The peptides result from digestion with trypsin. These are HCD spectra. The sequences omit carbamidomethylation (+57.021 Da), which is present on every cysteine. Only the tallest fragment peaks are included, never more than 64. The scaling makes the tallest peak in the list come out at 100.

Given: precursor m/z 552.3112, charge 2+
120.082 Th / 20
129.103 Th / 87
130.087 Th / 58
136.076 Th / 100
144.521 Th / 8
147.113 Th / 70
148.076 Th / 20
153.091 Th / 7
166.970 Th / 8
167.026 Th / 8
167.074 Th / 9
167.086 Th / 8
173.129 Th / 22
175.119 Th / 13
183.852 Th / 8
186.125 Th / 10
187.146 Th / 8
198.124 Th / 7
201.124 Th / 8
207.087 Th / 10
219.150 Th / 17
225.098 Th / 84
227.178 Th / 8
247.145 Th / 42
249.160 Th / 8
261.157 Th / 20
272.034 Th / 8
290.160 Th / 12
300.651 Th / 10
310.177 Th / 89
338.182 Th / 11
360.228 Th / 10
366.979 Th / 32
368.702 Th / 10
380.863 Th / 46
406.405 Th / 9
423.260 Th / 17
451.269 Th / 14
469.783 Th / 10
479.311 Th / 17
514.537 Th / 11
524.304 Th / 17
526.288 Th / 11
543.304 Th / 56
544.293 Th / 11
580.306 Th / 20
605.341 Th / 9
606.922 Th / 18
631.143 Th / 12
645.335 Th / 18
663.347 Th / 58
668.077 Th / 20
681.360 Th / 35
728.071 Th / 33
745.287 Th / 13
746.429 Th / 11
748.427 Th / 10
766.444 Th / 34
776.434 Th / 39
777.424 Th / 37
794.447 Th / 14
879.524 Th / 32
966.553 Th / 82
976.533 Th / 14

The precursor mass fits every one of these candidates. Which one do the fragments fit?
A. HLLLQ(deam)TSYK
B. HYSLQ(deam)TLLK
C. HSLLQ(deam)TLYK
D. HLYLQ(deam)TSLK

Selected: C, HSLLQ(deam)TLYK. Matching the b and y ions to the spectrum gives 4 for A, 2 for B, 13 for C and 2 for D.

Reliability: 99%
Peaks accounted for: 129.103: y1-H2O; 130.087: y1-NH3; 136.076: immonium Y; 147.113: y1; 173.129: internal SL-CO; 201.124: internal SL; 207.087: b2-H2O; 225.098: b2; 227.178: internal LL; 310.177: y2; 338.182: b3; 423.260: y3; 451.269: b4; 524.304: y4; 543.304: p-H2O++; 580.306: b5; 663.347: b6-H2O; 681.360: b6; 748.427: y6-H2O; 766.444: y6; 776.434: b7-H2O; 777.424: b7-NH3; 794.447: b7; 879.524: y7; 966.553: y8